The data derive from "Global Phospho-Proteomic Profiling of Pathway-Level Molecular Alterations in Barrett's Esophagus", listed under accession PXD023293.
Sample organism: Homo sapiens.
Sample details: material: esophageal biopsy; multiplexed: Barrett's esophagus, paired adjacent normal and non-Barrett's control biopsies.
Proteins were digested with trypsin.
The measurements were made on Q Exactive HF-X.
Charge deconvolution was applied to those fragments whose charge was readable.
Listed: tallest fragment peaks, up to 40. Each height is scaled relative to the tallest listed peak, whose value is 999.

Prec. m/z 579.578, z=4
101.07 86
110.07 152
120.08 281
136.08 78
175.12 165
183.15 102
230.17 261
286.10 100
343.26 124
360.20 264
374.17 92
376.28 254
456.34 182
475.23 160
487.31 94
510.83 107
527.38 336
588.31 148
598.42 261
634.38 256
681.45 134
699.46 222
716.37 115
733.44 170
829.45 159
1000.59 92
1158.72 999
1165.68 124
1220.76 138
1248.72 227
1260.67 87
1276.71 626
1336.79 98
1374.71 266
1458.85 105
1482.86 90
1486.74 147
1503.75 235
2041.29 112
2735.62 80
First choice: unknown